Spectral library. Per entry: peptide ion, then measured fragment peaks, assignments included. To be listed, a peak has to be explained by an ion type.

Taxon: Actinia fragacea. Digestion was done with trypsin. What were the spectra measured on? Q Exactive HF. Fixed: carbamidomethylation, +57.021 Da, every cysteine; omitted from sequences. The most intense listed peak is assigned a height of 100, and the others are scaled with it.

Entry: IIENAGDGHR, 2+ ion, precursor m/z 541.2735
Peak: 102.055 / 3 <immonium E>
Peak: 110.071 / 10 <immonium H>
Peak: 175.118 / 22 <y1>
Peak: 199.180 / 98 <a2>
Peak: 215.138 / 6 <int IE-CO>
Peak: 226.081 / 3 <int EN-H2O>
Peak: 227.174 / 31 <b2>
Peak: 243.108 / 3 <int NAG>
Peak: 243.133 / 8 <int IE>
Peak: 244.092 / 5 <int EN>
Peak: 312.176 / 4 <y2>
Peak: 352.172 / 3 <y3-NH3>
Peak: 356.215 / 4 <b3>
Peak: 357.174 / 3 <int IEN>
Peak: 369.197 / 58 <y3>
Peak: 419.182 / 10 <y8-H2O++>
Peak: 428.186 / 4 <y8++>
Peak: 484.223 / 4 <y4>
Peak: 484.730 / 5 <y9++>
Peak: 524.217 / 5 <y5-NH3>
Peak: 612.281 / 19 <y6>
Peak: 709.299 / 5 <y7-NH3>
Peak: 726.324 / 42 <y7>
Peak: 837.357 / 17 <y8-H2O>
Peak: 838.343 / 14 <y8-NH3>
Peak: 855.366 / 100 <y8>
Peak: 951.419 / 3 <y9-NH3>
Peak: 968.449 / 14 <y9>
Certainty: 0.99

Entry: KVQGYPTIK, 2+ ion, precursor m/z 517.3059
Peak: 101.071 / 4 <immonium Q>
Peak: 101.107 / 6 <a1>
Peak: 129.102 / 100 <y1-H2O>
Peak: 130.086 / 21 <y1-NH3>
Peak: 136.075 / 11 <immonium Y>
Peak: 147.112 / 34 <y1>
Peak: 171.113 / 4 <int PT-CO>
Peak: 181.097 / 4 <int PT-H2O>
Peak: 199.107 / 4 <int PT>
Peak: 211.144 / 4 <b2-NH3>
Peak: 228.170 / 6 <b2>
Peak: 260.196 / 16 <y2>
Peak: 349.149 / 5 <int QGY>
Peak: 440.284 / 4 <y4-H2O>
Peak: 458.296 / 30 <y4>
Peak: 508.793 / 5 <parent-NH3++>
Peak: 576.313 / 11 <b5>
Peak: 678.380 / 19 <y6>
Peak: 756.403 / 8 <b7-H2O>
Peak: 774.412 / 12 <b7>
Peak: 788.428 / 8 <y7-H2O>
Peak: 789.412 / 19 <y7-NH3>
Peak: 806.439 / 28 <y7>
Peak: 887.496 / 5 <b8>
Peak: 905.507 / 20 <y8>
Certainty: 0.99